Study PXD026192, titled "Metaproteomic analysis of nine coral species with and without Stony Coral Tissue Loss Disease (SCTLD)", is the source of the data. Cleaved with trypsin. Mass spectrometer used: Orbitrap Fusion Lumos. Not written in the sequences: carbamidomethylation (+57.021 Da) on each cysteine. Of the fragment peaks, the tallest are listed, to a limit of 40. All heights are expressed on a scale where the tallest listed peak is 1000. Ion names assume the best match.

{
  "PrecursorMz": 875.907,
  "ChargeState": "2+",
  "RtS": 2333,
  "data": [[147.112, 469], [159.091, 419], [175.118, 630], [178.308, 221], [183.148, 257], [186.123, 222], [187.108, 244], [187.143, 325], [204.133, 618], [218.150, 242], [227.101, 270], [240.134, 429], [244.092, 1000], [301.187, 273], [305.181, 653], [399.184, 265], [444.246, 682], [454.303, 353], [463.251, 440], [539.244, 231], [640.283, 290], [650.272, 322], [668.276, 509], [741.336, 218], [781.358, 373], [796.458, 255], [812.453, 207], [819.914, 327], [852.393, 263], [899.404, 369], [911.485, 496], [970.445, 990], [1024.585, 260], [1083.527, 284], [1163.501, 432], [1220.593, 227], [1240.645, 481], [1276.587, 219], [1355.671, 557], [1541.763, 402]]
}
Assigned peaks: y1 (147.112) | y2 (204.133) | y3 (305.181) | y5 (463.251) | y7 (741.336) | y9 (899.404) | y10 (970.445) | y11 (1083.527) | y12 (1220.593) | b2 (244.092) | b5 (668.276) | b6 (781.358) | b7 (852.393) | y2-H2O (186.123) | y2-NH3 (187.108) | b5-H2O (650.272) | a5 (640.283) | imm W (159.091)
Assignment: DQWTHIAGTYDSATGK
How sure: firm
Calculated monoisotopic mass: 1749.7958 Da | Share of listed intensity explained: 50% | Bond coverage: 10 of 15 | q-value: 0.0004 | Precursor neutral mass: 1749.799 Da